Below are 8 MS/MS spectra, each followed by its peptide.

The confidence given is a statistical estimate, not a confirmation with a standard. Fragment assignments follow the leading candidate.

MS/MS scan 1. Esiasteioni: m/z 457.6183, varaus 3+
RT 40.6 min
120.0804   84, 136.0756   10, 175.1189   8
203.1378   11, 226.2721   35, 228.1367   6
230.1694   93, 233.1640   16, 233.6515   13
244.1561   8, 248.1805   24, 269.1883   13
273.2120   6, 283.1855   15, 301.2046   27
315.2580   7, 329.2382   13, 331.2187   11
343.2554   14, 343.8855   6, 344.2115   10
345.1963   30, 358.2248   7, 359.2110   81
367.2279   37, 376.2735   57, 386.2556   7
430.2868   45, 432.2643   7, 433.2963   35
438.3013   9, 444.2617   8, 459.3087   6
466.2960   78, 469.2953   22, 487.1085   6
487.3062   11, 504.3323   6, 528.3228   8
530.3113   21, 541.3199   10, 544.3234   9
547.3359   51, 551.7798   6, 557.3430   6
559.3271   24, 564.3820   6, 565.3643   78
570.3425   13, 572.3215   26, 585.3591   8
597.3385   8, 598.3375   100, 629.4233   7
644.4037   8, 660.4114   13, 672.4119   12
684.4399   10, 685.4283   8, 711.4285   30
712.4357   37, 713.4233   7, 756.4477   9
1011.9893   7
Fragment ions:
- 376.2735: y1 +K(tmt)
- 433.2963: y2 +G
- 547.3359: y3 +N
- 660.4114: y4 +L
- 487.3062: y7++ +AEI
- 301.2046: b1 +(tmt)-A
- 469.2953: b3 +PA
- 598.3375: b4 +E
- 711.4285: b5 +I
- 530.3113: y3-NH3
- 273.2120: a1
- 570.3425: a4
- 230.1694: whole tag
Rank 1: (tmt)-APAEILNGK(tmt) 0.99
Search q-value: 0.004 | Protein match: C-1-tetrahydrofolate synthase, cytoplasmic (MTHFD1, P11586) | Precursor neutral mass: 1369.833 Da | Order not fixed by the main ion series: none

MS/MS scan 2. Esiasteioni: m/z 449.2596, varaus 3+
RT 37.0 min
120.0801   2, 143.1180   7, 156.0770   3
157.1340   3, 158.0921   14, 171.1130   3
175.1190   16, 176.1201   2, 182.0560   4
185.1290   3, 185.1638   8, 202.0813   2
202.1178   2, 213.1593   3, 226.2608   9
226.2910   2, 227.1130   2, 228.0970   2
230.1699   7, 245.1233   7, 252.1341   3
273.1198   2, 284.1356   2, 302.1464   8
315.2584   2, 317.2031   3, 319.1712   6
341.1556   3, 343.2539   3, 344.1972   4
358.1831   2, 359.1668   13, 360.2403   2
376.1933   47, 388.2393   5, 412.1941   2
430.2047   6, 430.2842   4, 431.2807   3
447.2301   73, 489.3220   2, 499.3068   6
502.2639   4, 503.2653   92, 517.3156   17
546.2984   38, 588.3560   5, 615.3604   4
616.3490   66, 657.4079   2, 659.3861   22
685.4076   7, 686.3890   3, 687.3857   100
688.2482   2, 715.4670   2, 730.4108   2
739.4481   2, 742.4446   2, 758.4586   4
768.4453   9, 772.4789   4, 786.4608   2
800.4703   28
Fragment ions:
- 175.1190: y1 +R
- 319.1712: y3 +GS
- 376.1933: y4 +G
- 447.2301: y5 +A
- 546.2984: y6 +V
- 659.3861: y7 +L
- 317.2031: b1 +(tmt)-S
- 388.2393: b2 +A
- 503.2653: b3 +D
- 616.3490: b4 +I
- 687.3857: b5 +A
- 800.4703: b6 +L
- 158.0921: y1-NH3
- 245.1233: y2-NH3
- 302.1464: y3-NH3
- 358.1831: y4-H2O
- 359.1668: y4-NH3
- 430.2047: y5-NH3
- 360.2403: a2
- 588.3560: a4
- 772.4789: a6
- 143.1180: int. VA-CO
- 157.1340: int. IA-CO
- 171.1130: int. VA
- 185.1290: int. IA
- 185.1638: int. LV-CO
- 202.0813: int. GGS
- 213.1593: int. LV
- 273.1198: int. AGGS
- 230.1699: whole tag
- 176.1201: y1 isotope
Rank 1: (tmt)-SADIALVAGGSR 0.99
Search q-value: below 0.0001 | Protein match: Large ribosomal subunit protein uL2m (MRPL2, Q5T653) | Precursor neutral mass: 1344.757 Da | Order not fixed by the main ion series: G10-S11

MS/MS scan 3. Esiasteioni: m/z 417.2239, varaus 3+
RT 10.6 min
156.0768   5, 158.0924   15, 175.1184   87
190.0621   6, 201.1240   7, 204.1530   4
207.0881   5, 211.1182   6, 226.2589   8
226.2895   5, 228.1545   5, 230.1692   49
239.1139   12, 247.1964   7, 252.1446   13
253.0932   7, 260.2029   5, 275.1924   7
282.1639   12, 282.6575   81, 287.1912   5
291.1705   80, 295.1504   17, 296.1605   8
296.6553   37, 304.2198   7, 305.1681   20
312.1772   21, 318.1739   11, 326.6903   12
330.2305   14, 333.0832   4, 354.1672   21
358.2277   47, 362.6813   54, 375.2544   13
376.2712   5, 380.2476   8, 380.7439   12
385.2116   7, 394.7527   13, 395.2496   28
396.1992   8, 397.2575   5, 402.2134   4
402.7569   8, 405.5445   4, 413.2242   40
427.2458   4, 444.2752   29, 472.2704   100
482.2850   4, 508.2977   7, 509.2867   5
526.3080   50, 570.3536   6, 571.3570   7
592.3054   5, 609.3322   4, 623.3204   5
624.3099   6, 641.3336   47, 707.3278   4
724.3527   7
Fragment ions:
- 175.1184: y1 +R
- 312.1772: y2 +H
- 413.2242: y3 +T
- 526.3080: y4 +L
- 641.3336: y5 +D
- 358.2277: b1 +(tmt)-Q
- 472.2704: b2 +N
- 609.3322: b3 +H
- 305.1681: b3++
- 724.3527: b4 +D
- 362.6813: b4++
- 158.0924: y1-NH3
- 295.1504: y2-NH3
- 396.1992: y3-NH3
- 508.2977: y4-H2O
- 509.2867: y4-NH3
- 623.3204: y5-H2O
- 624.3099: y5-NH3
- 592.3054: b3-NH3
- 296.1605: b3-H2O++
- 296.6553: b3-NH3++
- 707.3278: b4-NH3
- 354.1672: b4-NH3++
- 330.2305: a1
- 444.2752: a2
- 211.1182: int. TH-CO
- 239.1139: int. TH
- 253.0932: int. HD
- 230.1692: whole tag
Rank 1: (tmt)-QNHDLTHR 0.99
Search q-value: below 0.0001 | Protein match: Ashwin (C2orf49, Q9BVC5) | Precursor neutral mass: 1248.650 Da | Order not fixed by the main ion series: none

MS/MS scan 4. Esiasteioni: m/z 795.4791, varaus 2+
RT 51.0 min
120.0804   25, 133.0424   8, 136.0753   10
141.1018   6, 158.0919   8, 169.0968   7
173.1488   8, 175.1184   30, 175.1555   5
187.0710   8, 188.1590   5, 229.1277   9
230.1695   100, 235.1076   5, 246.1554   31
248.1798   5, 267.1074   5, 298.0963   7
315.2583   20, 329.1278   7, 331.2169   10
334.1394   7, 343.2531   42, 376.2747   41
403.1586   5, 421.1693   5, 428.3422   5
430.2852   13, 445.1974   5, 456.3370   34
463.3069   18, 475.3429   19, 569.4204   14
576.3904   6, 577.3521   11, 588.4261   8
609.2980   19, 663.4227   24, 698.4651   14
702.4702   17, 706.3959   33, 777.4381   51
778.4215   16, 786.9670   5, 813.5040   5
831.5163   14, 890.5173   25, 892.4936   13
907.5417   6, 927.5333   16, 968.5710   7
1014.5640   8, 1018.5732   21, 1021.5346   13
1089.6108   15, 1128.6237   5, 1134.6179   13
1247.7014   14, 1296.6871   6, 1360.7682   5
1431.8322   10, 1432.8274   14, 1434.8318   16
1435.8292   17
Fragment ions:
- 376.2747: y1 +K(tmt)
- 463.3069: y2 +S
- 576.3904: y3 +L
- 663.4227: y4 +S
- 892.4936: y6 +ND
- 1021.5346: y7 +E
- 1134.6179: y8 +L
- 1247.7014: y9 +L
- 343.2531: b1 +(tmt)-L
- 456.3370: b2 +L
- 569.4204: b3 +L
- 698.4651: b4 +E
- 927.5333: b6 +ND
- 1014.5640: b7 +S
- 315.2583: a1
- 428.3422: a2
- 786.9670: p-NH3++
- 230.1695: whole tag
Rank 1: (tmt)-LLLENDSLSK(tmt) 0.99
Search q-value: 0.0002 | Protein match: Uveal autoantigen with coiled-coil domains and ankyrin repeats (UACA, Q9BZF9) | Precursor neutral mass: 1588.944 Da | Order not fixed by the main ion series: N5-D6

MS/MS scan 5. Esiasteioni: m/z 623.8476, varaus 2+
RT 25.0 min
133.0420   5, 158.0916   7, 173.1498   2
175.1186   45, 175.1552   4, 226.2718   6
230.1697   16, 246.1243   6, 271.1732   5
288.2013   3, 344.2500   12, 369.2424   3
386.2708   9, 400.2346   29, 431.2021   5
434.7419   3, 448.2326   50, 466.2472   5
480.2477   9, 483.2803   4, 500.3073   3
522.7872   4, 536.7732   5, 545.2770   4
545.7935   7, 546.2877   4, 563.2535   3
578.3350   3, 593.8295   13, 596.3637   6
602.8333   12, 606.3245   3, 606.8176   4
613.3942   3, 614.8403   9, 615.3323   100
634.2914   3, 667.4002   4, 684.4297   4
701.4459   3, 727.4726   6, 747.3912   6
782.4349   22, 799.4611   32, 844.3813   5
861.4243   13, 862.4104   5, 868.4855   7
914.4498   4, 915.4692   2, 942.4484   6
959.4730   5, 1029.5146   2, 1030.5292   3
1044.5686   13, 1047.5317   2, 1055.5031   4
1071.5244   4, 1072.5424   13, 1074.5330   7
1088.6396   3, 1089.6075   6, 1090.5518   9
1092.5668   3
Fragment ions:
- 175.1186: y1 +R
- 288.2013: y2 +L
- 448.2326: y3 +C(cam)
- 563.2535: y4 +D
- 634.2914: y5 +A
- 747.3912: y6 +L
- 861.4243: y7 +N
- 386.2708: b1 +(tmt)-R
- 500.3073: b2 +N
- 613.3942: b3 +L
- 684.4297: b4 +A
- 799.4611: b5 +D
- 400.2346: b5++
- 480.2477: b6++ +C(cam)
- 158.0916: y1-NH3
- 271.1732: y2-NH3
- 431.2021: y3-NH3
- 844.3813: y7-NH3
- 483.2803: b2-NH3
- 596.3637: b3-NH3
- 667.4002: b4-NH3
- 782.4349: b5-NH3
- 942.4484: b6-NH3
- 614.8403: p-H2O++
- 615.3323: p-NH3++
- 133.0420: C(cam) immonium
- 230.1697: whole tag
Rank 1: (tmt)-RNLADC(cam)LR 0.99
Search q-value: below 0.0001 | Protein match: Proteasome subunit beta type-2 (PSMB2, P49721) | Precursor neutral mass: 1245.681 Da | Order not fixed by the main ion series: none

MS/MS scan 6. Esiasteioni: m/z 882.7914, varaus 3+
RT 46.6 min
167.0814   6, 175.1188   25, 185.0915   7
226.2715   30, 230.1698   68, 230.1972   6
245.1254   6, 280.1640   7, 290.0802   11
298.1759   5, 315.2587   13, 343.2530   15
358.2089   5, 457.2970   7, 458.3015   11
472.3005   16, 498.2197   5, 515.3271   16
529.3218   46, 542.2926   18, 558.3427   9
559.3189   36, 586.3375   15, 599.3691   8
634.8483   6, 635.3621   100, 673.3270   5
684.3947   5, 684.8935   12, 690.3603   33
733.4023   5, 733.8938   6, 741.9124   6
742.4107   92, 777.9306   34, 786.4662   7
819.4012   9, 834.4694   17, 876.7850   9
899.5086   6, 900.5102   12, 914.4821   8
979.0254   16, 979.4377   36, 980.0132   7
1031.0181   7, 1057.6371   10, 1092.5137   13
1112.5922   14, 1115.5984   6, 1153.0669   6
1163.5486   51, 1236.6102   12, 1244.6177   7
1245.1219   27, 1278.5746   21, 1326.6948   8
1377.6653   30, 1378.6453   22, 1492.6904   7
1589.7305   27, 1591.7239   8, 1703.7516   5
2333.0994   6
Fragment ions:
- 175.1188: y1 +R
- 559.3189: y5
- 280.1640: y5++
- 690.3603: y6 +M
- 819.4012: y7 +E
- 979.4377: y8 +C(cam)
- 1092.5137: y9 +I
- 1163.5486: y10 +A
- 1278.5746: y11 +D
- 1377.6653: y12 +V
- 1492.6904: y13 +D
- 1589.7305: y14 +P
- 1703.7516: y15 +N
- 1031.0181: y16++ +K(tmt)
- 343.2530: b1 +(tmt)-L
- 457.2970: b2 +N
- 586.3375: b3 +E
- 472.3005: b4++ +K(tmt)
- 1057.6371: b5 +N
- 529.3218: b5++
- 635.3621: b7++ +PD
- 684.8935: b8++ +V
- 742.4107: b9++ +D
- 777.9306: b10++ +A
- 834.4694: b11++ +I
- 914.4821: b12++ +C(cam)
- 1236.6102: b18++
- 245.1254: y2-NH3
- 358.2089: y3-NH3
- 542.2926: y5-NH3
- 673.3270: y6-NH3
- 733.4023: b9-H2O++
- 733.8938: b9-NH3++
- 315.2587: a1
- 558.3427: a3
- 876.7850: p-H2O+++
- 167.0814: int. PS-H2O
- 185.0915: int. PS
- 290.0802: int. C(cam)E
- 298.1759: int. PSL
- 498.2197: int. PDVDA
- 230.1698: whole tag
Rank 1: (tmt)-LNEK(tmt)NPDVDAIC(cam)EMPSLSR 0.99
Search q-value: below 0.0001 | Protein match: DNA excision repair protein ERCC-6-like (ERCC6L, Q2NKX8) | Precursor neutral mass: 2645.352 Da | Order not fixed by the main ion series: P15-S18

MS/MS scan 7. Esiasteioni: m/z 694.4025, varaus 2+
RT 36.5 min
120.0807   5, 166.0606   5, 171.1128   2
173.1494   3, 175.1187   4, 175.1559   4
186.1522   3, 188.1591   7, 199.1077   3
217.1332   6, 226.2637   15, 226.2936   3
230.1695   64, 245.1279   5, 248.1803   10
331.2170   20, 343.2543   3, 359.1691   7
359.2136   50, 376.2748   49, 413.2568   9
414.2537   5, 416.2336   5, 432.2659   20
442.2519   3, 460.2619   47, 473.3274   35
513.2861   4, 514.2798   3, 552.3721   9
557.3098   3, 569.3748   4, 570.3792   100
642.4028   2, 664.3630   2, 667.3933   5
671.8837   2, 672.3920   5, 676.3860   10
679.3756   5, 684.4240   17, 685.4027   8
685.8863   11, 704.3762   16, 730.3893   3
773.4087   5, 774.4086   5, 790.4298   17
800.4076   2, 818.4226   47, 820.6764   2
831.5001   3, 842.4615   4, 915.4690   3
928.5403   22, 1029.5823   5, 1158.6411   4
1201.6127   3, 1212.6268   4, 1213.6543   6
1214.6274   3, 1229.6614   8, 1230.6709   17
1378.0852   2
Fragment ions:
- 376.2748: y1 +K(tmt)
- 473.3274: y2 +P
- 570.3792: y3 +P
- 684.4240: y4 +N
- 831.5001: y5 +F
- 928.5403: y6 +P
- 1029.5823: y7 +T
- 359.2136: b1 +(tmt)-E
- 460.2619: b2 +T
- 557.3098: b3 +P
- 704.3762: b4 +F
- 818.4226: b5 +N
- 915.4690: b6 +P
- 552.3721: y3-H2O
- 667.3933: y4-NH3
- 442.2519: b2-H2O
- 800.4076: b5-H2O
- 331.2170: a1
- 432.2659: a2
- 676.3860: a4
- 790.4298: a5
- 685.4027: p-H2O++
- 685.8863: p-NH3++
- 171.1128: int. TP-CO
- 199.1077: int. TP
- 217.1332: int. PF-CO
- 245.1279: int. PF
- 359.1691: int. PFN
- 120.0807: F immonium
- 230.1695: whole tag
Rank 1: (tmt)-ETPFNPPK(tmt) 0.99
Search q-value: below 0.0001 | Protein match: Poly(A)-specific ribonuclease PARN (PARN, O95453) | Precursor neutral mass: 1386.790 Da | Order not fixed by the main ion series: none

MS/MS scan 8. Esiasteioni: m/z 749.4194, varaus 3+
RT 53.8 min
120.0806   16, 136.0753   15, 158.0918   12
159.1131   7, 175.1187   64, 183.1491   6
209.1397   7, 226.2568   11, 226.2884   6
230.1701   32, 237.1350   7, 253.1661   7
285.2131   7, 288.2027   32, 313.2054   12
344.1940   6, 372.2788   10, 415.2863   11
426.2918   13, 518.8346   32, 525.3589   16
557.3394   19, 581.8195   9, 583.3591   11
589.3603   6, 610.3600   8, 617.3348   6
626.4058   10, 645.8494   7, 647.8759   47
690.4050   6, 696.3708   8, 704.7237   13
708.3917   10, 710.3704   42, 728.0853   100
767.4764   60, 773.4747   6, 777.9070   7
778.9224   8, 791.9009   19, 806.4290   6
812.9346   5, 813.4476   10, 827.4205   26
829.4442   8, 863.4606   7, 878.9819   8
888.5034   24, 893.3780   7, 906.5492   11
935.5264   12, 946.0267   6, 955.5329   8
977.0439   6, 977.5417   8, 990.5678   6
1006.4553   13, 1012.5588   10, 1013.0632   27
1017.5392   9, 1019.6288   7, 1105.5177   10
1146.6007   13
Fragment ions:
- 175.1187: y1 +R
- 557.3394: y5
- 767.4764: y7 +PL
- 518.8346: y9++ +LR
- 583.3591: y10++ +E
- 647.8759: y11++ +E
- 778.9224: y13++ +FD
- 829.4442: y14++ +T
- 878.9819: y15++ +V
- 935.5264: y16++ +L
- 589.3603: b3 +(tmt)-M(ox)LV
- 690.4050: b4 +T
- 158.0918: y1-NH3
- 344.1940: y3-NH3
- 906.5492: y8-NH3
- 1019.6288: y9-NH3
- 426.2918: b2-CH4SO
- 525.3589: b3-CH4SO
- 626.4058: b4-CH4SO
- 773.4747: b5-CH4SO
- 888.5034: b6-CH4SO
- 1017.5392: b7-CH4SO
- 728.0853: p-CH4SO+++
- 120.0806: F immonium
- 230.1701: whole tag
Rank 1: (tmt)-M(ox)LVTFDEELRPLPVSVR 0.99
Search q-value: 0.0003 | Protein match: 26S proteasome non-ATPase regulatory subunit 2 (PSMD2, Q13200) | Precursor neutral mass: 2245.236 Da | Order not fixed by the main ion series: F5-D6, L9-R10, P11-L12, P13-V16

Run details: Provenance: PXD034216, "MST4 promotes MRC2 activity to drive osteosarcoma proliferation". The sample is from Homo sapiens. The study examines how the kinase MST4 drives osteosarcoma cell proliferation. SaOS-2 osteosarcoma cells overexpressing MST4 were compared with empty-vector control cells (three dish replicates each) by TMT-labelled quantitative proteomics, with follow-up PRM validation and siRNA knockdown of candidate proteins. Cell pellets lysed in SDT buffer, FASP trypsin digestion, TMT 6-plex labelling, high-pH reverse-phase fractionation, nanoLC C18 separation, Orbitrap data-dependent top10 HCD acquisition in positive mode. Sample details: strain: SaOS-2; material: osteosarcoma cells; tmt mix: MST4 overexpression and empty vector control, three replicates each. The protein sample was treated with trypsin for digestion. Run on Orbitrap Fusion, fragmented with HCD.